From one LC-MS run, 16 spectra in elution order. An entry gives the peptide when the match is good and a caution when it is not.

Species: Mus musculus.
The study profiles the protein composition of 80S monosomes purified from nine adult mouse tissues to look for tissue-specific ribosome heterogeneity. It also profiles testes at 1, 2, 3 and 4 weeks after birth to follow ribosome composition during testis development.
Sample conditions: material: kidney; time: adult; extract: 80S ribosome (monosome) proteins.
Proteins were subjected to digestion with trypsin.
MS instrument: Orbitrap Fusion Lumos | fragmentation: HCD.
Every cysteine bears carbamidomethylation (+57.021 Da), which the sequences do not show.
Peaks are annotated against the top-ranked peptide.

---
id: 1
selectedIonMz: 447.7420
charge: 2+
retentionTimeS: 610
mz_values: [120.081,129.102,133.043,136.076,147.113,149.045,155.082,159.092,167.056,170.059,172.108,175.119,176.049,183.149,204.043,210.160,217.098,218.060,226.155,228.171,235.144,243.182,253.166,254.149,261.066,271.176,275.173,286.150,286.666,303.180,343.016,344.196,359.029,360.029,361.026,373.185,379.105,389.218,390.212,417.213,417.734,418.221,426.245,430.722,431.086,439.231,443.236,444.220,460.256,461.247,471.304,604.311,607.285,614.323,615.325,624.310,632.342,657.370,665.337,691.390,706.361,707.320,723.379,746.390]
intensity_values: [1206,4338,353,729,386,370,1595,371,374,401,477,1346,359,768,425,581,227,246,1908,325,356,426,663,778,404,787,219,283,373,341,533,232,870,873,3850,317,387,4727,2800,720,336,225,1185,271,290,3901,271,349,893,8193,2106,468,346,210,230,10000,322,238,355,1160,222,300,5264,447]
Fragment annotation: 624.310 [y5], 461.247 [y4], 723.379 [y6], 439.231 [prec-NH3 2+], 390.212 [y3], 175.119 [y1], 271.176 [b2], 254.149 [b2-NH3], 136.076 [immonium Y], 417.213 [b3-NH3], 253.166 [b2-H2O], 172.108 [b1], 243.182 [a2], 444.220 [y4-NH3], 607.285 [y5-NH3], 303.180 [y2], 373.185 [y3-NH3], 286.150 [y2-NH3], 443.236 [y4-H2O]
Best hit: (carb)-KVYASQR (highly likely)
Formula: C38H63N13O12
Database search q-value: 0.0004
Source protein: Large ribosomal subunit protein uL4 (Rpl4, Q9D8E6)
Organism: Mus musculus
Order not fixed by the main ion series: none

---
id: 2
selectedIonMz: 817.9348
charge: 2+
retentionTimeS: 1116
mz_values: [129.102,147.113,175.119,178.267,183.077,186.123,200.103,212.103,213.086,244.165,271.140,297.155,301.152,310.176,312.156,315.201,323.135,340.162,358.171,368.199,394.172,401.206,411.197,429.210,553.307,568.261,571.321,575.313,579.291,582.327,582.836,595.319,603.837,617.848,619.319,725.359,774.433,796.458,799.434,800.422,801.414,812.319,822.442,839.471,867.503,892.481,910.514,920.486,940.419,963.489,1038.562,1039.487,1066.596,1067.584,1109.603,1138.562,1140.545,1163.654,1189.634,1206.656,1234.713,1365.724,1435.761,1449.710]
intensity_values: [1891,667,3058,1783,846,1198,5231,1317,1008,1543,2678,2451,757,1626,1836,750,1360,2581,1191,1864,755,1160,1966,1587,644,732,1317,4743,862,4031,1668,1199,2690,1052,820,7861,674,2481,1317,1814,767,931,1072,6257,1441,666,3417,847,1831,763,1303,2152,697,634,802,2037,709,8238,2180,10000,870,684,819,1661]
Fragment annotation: 1206.656 [y12], 725.359 [b8], 839.471 [y8], 200.103 [b2], 910.514 [y9], 603.837 [y12 2+], 271.140 [b3], 340.162 [b4-H2O], 297.155 [int PAQ], 1189.634 [y12-NH3], 411.197 [b5-H2O], 129.102 [y1-H2O], 429.210 [b5], 244.165 [y2], 571.321 [y6], 1038.562 [y10], 595.319 [y12-NH3 2+], 358.171 [b4], 822.442 [y8-NH3], 579.291 [b7-H2O], 183.077 [b2-NH3], 1435.761 [y15], 1109.603 [y11], 315.201 [y3], 147.113 [y1]
Best hit: AQASAPAQAPK(carb)GAQAPK (highly likely)
Formula: C69H115N23O23
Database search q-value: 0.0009
Source protein: Large ribosomal subunit protein eL29 (Rpl29, P47915)
Organism: Mus musculus
Order not fixed by the main ion series: A1-Q2, P10-K11, G12-Q14

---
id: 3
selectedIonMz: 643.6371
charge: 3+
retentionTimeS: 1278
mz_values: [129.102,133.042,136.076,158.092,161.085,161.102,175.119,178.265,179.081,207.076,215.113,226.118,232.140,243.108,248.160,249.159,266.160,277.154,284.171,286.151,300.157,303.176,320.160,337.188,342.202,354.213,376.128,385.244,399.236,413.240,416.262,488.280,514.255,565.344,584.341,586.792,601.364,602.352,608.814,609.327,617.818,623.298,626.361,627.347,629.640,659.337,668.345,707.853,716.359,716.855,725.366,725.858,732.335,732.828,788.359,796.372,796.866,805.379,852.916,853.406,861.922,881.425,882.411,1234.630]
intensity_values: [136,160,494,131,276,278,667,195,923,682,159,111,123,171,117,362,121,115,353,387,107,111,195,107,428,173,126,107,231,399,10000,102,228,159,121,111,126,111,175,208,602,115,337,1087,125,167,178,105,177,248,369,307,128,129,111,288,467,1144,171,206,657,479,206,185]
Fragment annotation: 805.379 [y13 2+], 179.081 [a1], 207.076 [b1], 861.922 [y14 2+], 617.818 [y10 2+], 136.076 [immonium Y], 881.425 [y7], 796.866 [y13-NH3 2+], 725.366 [y12 2+], 284.171 [y2], 796.372 [y13-H2O 2+], 716.855 [y12-NH3 2+], 853.406 [y14-NH3 2+], 320.160 [b2], 1234.630 [y10], 668.345 [y11 2+], 716.359 [y12-H2O 2+], 608.814 [y10-H2O 2+], 354.213 [int PQK], 852.916 [y14-H2O 2+], 659.337 [y11-H2O 2+], 133.042 [immonium C(cam)], 129.102 [y1-H2O], 376.128 [int CNT], 266.160 [y2-H2O]
Best hit: (carb)-YLCNTPQKPNDRDHK (highly likely)
Formula: C80H125N27O27S
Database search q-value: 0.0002
Source protein: Long-chain fatty acid transport protein 2 (Slc27a2, O35488)
Organism: Mus musculus
Order not fixed by the main ion series: P6-K8, P9-D13, H14-K15

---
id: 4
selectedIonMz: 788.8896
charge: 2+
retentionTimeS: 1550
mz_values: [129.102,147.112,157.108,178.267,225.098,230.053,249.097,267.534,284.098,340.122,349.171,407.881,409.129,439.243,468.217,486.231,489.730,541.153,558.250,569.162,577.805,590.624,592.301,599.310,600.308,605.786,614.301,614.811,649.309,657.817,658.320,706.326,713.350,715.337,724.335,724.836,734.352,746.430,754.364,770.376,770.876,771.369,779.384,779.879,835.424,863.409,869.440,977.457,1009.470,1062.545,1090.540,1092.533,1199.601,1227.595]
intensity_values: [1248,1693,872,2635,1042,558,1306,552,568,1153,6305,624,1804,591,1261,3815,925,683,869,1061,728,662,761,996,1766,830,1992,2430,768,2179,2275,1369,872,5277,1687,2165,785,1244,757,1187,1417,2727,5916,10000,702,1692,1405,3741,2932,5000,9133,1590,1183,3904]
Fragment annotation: 779.879 [prec-NH3 2+], 1090.540 [b10], 349.171 [y3], 779.384 [prec-H2O 2+], 715.337 [b13 2+], 1062.545 [a10], 1227.595 [b11], 486.231 [y4], 977.457 [b9], 658.320 [b12 2+ isotope], 657.817 [b12 2+], 614.301 [b11 2+], 600.308 [y5 isotope], 147.112 [y1], 863.409 [b8], 706.326 [b13-H2O 2+], 468.217 [y4-H2O], 129.102 [y1-H2O], 1199.601 [a11], 340.122 [int HSD], 225.098 [int HS], 599.310 [y5], 713.350 [y6], 605.786 [b11-NH3 2+], 649.309 [b12-NH3 2+], 439.243 [b4]
Best hit: RGPQGYGFNLHSDK isolated at M+1 (almost certain)
Formula: C69H102N22O21
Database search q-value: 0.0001
Source protein: Na(+)/H(+) exchange regulatory cofactor NHE-RF2 (Nherf2, Q9JHL1)
Organism: Mus musculus
Order not fixed by the main ion series: R1-Q4, G5-F8

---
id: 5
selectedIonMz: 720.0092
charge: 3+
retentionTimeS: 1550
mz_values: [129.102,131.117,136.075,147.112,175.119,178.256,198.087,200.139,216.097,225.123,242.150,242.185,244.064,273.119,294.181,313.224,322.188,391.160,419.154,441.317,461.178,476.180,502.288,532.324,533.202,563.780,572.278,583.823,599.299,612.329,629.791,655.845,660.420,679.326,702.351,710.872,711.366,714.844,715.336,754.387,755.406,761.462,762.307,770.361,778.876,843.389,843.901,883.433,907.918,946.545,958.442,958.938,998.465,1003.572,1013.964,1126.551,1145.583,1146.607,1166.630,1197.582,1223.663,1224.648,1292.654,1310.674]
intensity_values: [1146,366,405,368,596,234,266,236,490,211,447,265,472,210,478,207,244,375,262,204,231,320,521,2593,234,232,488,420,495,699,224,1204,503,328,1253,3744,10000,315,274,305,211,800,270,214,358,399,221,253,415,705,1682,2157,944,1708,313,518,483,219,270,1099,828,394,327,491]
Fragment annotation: 958.938 [y17 2+ isotope], 958.442 [y17 2+], 175.119 [y1], 572.278 [y10 2+], 242.150 [b2], 907.918 [y16 2+], 843.389 [y15 2+], 778.876 [y14 2+], 679.326 [y12 2+], 714.844 [y13 2+], 1013.964 [y18-NH3 2+], 629.791 [y11 2+], 770.361 [y14-NH3 2+], 225.123 [b2-NH3]
Best hit: LQTEEQAVDSEGDSSLHRR isolated at M+1 (highly likely)
Formula: C86H141N29O36
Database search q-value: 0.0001
Source protein: Endosomal/lysosomal proton channel TMEM175 (Tmem175, Q9CXY1)
Organism: Mus musculus
Order not fixed by the main ion series: L1-Q2, S10-R18

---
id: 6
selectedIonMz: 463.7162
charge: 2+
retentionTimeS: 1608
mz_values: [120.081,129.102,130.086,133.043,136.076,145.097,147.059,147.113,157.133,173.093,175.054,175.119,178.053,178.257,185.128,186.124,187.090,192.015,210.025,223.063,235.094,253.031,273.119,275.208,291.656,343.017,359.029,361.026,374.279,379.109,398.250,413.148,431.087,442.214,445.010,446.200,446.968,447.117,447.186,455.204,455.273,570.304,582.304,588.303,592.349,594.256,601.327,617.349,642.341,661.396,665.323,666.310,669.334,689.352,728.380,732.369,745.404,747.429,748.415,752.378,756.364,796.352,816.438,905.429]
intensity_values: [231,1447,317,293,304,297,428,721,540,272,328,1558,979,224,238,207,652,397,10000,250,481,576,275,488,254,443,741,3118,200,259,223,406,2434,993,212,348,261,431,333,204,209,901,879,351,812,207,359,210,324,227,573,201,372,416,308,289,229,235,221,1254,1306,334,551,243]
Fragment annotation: 129.102 [y1-H2O], 752.378 [y6], 592.349 [y5], 147.113 [y1], 275.208 [y2], 147.059 [a1], 175.054 [b1], 130.086 [y1-NH3], 133.043 [immonium C(cam)], 455.204 [prec-NH3 2+], 374.279 [y3]
Best hit: (carb)-MCSMVKK (about even)

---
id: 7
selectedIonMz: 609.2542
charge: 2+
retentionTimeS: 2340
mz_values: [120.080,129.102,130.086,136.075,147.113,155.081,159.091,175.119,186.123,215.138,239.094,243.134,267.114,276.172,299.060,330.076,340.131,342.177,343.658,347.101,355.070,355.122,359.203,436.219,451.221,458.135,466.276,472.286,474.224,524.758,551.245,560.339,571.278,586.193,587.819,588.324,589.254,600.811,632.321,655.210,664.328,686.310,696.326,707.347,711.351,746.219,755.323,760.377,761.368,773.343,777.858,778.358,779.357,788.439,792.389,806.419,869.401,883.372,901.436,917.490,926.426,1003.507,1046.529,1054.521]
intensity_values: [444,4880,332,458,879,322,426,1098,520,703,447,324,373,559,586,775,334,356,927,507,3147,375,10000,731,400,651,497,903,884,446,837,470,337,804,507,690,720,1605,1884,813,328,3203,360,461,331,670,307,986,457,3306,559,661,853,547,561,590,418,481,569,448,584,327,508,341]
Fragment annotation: 359.203 [y3], 632.321 [y5], 175.119 [y1], 760.377 [y6], 472.286 [y4], 586.193 [b5], 746.219 [b6], 458.135 [b4], 347.101 [b3], 355.122 [int DQ(-nh3)Q], 342.177 [y3-NH3]
Best hit: CADQ(-nh3)QCIPSR (more likely than not)

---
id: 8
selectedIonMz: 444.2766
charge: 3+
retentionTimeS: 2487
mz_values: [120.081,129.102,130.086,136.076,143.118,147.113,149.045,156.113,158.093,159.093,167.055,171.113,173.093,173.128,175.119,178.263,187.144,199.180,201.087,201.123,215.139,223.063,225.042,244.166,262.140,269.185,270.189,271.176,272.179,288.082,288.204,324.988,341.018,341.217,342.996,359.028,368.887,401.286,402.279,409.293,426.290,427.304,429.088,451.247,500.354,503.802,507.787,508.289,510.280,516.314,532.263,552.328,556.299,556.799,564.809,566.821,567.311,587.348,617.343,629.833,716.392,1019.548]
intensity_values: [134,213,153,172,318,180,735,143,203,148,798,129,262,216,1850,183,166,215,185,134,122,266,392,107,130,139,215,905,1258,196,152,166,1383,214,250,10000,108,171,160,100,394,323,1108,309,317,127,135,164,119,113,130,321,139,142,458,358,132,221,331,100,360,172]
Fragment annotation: 552.328 [y10 2+], 199.180 [a2], 341.217 [y3], 129.102 [y1-H2O], 147.113 [y1], 130.086 [y1-NH3], 567.311 [y5], 171.113 [y3 2+], 503.802 [y9 2+], 244.166 [y2]
Best hit: LLPPTKIPEPPK isolated at M+1 (more likely than not)

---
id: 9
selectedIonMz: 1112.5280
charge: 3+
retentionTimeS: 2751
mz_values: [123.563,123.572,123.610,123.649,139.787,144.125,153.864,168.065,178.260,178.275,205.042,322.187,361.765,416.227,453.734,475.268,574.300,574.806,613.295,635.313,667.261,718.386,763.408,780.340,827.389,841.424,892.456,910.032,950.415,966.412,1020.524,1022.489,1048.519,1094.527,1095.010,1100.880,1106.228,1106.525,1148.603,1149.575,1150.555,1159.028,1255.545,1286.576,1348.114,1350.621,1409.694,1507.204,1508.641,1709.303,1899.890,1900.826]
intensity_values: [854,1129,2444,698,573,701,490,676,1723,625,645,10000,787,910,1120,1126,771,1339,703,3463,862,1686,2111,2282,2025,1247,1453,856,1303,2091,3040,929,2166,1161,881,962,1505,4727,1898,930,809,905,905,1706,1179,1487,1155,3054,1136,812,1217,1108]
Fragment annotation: 322.187 [y2], 1106.525 [prec-NH3 3+], 635.313 [y5], 1507.204 [b26 2+], 1020.524 [y8], 763.408 [y6], 827.389 [b14 2+], 1148.603 [y9], 1286.576 [b22 2+], 718.386 [y12 2+], 1350.621 [b23 2+], 892.456 [y7], 574.806 [y9 2+], 950.415 [b16 2+], 841.424 [y14 2+], 1409.694 [b12], 453.734 [b8 2+], 416.227 [b4], 574.300 [b10 2+]
Best hit: ASTRPQHQIQFDEDMDSSLKQEKPTDFR isolated at M+1 (highly likely)
Formula: C141H220N42O50S
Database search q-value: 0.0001
Source protein: Small ribosomal subunit protein mS31 (Mrps31, Q61733)
Organism: Mus musculus
Order not fixed by the main ion series: A1-R4, P5-Q8, I9-Q10, F11-D12, E13-D14, M15-D16, S17-L19, P24-D26, F27-R28

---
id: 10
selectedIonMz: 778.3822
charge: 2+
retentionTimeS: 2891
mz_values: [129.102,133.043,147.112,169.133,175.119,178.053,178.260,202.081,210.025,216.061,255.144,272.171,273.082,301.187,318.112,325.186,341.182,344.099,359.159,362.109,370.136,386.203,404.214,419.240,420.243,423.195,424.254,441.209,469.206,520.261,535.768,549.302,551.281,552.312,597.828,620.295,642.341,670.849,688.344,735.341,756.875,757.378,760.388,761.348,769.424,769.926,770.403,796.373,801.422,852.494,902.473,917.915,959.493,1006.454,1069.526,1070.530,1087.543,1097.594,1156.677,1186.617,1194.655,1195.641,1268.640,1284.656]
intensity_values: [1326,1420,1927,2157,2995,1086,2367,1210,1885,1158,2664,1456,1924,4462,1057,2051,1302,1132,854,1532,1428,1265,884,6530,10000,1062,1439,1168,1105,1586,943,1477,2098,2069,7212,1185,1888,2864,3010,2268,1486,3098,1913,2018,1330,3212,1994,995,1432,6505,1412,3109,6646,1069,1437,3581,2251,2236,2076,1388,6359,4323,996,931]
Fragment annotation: 959.493 [y8], 1070.530 [y9-NH3], 688.344 [y5], 670.849 [y12 2+], 1087.543 [y9], 551.281 [y4], 325.186 [int PVQ], 147.112 [y1], 273.082 [b3], 642.341 [y11 2+], 801.422 [y6], 370.136 [b4], 902.473 [y7], 1186.617 [y10], 129.102 [y1-H2O], 386.203 [y3-H2O], 441.209 [a5], 216.061 [b2], 469.206 [b5], 535.768 [y9-NH3 2+], 404.214 [y3]
Best hit: (carb)-GDGPVQGTIHFEQK (more likely than not)

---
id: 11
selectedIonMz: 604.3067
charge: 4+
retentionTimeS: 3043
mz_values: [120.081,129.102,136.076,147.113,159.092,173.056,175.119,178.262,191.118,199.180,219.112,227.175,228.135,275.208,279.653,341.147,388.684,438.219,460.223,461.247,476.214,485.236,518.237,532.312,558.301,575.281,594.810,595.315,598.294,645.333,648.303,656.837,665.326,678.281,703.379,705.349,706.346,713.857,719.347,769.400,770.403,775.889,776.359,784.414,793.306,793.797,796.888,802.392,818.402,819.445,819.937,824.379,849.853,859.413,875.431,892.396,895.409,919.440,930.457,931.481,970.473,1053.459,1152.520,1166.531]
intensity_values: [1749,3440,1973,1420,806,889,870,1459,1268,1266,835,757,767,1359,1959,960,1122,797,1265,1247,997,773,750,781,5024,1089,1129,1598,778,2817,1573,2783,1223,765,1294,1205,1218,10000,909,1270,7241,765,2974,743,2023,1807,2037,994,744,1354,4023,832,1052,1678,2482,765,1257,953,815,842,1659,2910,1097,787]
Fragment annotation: 713.857 [y11 2+], 770.403 [y12 2+], 819.937 [b13 2+], 129.102 [y1-H2O], 776.359 [b6], 656.837 [y10 2+], 875.431 [b7], 136.076 [immonium Y], 970.473 [y8], 648.303 [b5], 147.113 [y1], 275.208 [y2], 705.349 [y17 3+], 388.684 [b6 2+], 575.281 [int PSYQV], 476.214 [int PSYQ], 173.056 [b1], 159.092 [immonium W], 438.219 [b7 2+], 532.312 [y4], 485.236 [b4], 228.135 [int QV]
Best hit: (carb)-EKPSYQVINWRPPEDQEKK (more likely than not)

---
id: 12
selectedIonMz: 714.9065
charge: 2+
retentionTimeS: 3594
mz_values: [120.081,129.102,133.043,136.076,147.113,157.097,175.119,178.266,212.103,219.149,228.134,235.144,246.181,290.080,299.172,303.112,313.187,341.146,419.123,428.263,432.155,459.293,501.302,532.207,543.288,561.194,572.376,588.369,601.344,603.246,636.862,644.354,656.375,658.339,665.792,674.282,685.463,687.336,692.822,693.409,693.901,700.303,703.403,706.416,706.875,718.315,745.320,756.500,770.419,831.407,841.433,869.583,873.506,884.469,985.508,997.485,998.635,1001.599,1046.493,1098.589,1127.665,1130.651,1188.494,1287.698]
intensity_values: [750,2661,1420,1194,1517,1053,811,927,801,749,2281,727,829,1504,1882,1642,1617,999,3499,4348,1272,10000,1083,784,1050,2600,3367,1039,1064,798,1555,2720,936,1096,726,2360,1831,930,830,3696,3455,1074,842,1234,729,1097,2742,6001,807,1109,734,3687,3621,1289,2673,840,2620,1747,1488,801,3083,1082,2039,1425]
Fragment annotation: 873.506 [y8], 129.102 [a1], 228.134 [b2], 299.172 [b3], 1001.599 [y9], 636.862 [y12 2+], 147.113 [y1], 501.302 [y9 2+], 1130.651 [y10], 601.344 [y11 2+], 157.097 [b1], 588.369 [y5], 703.403 [y6], 246.181 [y2], 841.433 [b8]
Best hit: (carb)-LAAEKGIDLTQVK (highly likely)
Formula: C62H109N17O21
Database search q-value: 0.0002
Source protein: Dihydrolipoyllysine-residue acetyltransferase component of pyruvate dehydrogenase complex, mitochondrial (Dlat, Q8BMF4)
Organism: Mus musculus
Order not fixed by the main ion series: G6-I7, L9-Q11

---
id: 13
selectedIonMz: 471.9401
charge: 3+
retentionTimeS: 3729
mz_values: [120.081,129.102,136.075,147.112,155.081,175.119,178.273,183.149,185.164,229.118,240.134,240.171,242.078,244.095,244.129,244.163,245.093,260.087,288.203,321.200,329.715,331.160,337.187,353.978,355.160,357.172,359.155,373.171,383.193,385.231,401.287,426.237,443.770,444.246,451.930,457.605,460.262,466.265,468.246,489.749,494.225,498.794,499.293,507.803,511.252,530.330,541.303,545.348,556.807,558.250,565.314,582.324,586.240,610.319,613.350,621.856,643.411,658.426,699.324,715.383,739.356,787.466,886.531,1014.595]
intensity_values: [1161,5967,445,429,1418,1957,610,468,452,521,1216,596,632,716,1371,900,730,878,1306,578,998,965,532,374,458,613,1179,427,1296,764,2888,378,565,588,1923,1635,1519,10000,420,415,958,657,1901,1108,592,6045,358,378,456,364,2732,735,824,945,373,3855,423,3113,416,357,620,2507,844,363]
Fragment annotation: 466.265 [prec-NH3 3+], 530.330 [y4], 621.856 [y10 2+], 658.426 [y5], 401.287 [y3], 565.314 [y9 2+], 787.466 [y6], 175.119 [y1], 288.203 [y2], 383.193 [b3-NH3], 507.803 [y8 2+], 329.715 [y5 2+], 610.319 [b5-NH3], 886.531 [y7], 385.231 [y6-H2O 2+], 244.095 [int DQ], 498.794 [y8-H2O 2+], 739.356 [b6-NH3], 511.252 [b4-NH3], 321.200 [y5-NH3 2+], 443.770 [y7 2+], 229.118 [int LD], 1014.595 [y8]
Best hit: (carb)-KLDQVEKELLR (more likely than not); alternatively K(carb)LDQVEKELLR (less likely)
Source protein: ATP synthase peripheral stalk subunit OSCP, mitochondrial (Atp5po, Q9DB20)
Organism: Mus musculus

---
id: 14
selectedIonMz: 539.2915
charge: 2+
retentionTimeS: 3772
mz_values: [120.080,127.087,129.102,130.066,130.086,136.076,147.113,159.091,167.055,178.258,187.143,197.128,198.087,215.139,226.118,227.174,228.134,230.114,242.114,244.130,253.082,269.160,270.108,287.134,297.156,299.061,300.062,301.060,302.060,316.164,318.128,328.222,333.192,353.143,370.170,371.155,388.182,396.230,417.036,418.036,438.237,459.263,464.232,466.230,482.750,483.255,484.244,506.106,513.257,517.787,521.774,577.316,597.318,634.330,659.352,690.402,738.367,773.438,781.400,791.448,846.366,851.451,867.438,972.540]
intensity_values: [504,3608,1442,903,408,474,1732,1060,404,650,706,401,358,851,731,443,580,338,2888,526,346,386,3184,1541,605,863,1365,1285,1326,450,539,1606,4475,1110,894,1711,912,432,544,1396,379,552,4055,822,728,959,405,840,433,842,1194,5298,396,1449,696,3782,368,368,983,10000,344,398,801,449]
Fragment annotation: 791.448 [y6], 577.316 [y4], 333.192 [y2], 464.232 [y3], 690.402 [y5], 270.108 [b2-NH3], 147.113 [y1], 371.155 [b3-NH3], 328.222 [int TII], 287.134 [b2], 129.102 [y1-H2O], 159.091 [immonium W], 483.255 [b4-H2O], 388.182 [b3], 370.170 [b3-H2O], 215.139 [int TI], 187.143 [int TI-CO], 459.263 [int TIIM], 318.128 [int MW], 316.164 [y2-NH3], 227.174 [int II], 396.230 [y6 2+], 130.086 [y1-NH3], 484.244 [b4-NH3], 197.128 [int TI-H2O], 597.318 [b5-NH3], 773.438 [y6-H2O]
Best hit: DK(carb)TIIMWK (highly likely)
Formula: C49H80N12O13S
Source protein: Small ribosomal subunit protein RACK1 (Rack1, P68040)
Organism: Mus musculus
Order not fixed by the main ion series: D1-K2

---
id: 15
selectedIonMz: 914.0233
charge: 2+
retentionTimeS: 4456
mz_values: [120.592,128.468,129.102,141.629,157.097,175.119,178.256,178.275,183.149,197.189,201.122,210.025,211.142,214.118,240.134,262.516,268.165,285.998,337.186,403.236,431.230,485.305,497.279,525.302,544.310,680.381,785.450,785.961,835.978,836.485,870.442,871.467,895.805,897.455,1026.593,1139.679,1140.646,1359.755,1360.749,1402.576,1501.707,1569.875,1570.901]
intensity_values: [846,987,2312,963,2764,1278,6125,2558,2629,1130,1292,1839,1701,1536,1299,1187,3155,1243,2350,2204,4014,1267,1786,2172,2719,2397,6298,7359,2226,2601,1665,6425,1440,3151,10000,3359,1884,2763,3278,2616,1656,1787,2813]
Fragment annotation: 1026.593 [b9], 785.450 [y14 2+], 431.230 [int PIGY], 1139.679 [y10], 1360.749 [y12 isotope], 268.165 [int PIG], 157.097 [b1], 1359.755 [y12], 544.310 [int PIGYI], 836.485 [y15 2+ isotope], 680.381 [y12 2+], 337.186 [b3-H2O], 129.102 [a1], 835.978 [y15 2+], 525.302 [b5], 1569.875 [y14], 240.134 [b2-H2O]
Best hit: (carb)-LTPIGYIPKENALNLK (about even)

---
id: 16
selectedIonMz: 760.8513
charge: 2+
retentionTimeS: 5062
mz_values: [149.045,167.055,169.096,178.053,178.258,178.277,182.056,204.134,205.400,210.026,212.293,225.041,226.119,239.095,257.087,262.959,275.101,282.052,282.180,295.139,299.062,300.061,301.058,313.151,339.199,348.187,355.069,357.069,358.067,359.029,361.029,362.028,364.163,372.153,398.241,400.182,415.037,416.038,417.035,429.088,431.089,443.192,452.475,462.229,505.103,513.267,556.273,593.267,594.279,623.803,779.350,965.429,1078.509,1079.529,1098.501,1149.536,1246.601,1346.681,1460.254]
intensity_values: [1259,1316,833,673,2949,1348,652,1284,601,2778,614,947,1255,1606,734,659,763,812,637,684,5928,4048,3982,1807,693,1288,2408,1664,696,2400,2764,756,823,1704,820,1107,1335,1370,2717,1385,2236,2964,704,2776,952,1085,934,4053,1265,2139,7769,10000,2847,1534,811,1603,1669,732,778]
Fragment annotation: 965.429 [y8], 779.350 [y7], 593.267 [y6], 443.192 [b5], 1078.509 [y9], 462.229 [y5], 623.803 [y11 2+], 313.151 [int SGPA], 372.153 [b4], 1246.601 [y11], 1149.536 [y10], 348.187 [y4], 204.134 [y2], 226.119 [int GPA], 556.273 [b6], 275.101 [b3], 257.087 [b3-H2O], 282.180 [int PAL]
Best hit: (carb)-SSGPALWWMNGSGK (highly likely)
Formula: C67H97N19O20S
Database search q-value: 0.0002
Source protein: Acyl-coenzyme A synthetase ACSM2, mitochondrial (Acsm2, Q8K0L3)
Organism: Mus musculus
Order not fixed by the main ion series: S1-G3, G11-S12, G13-K14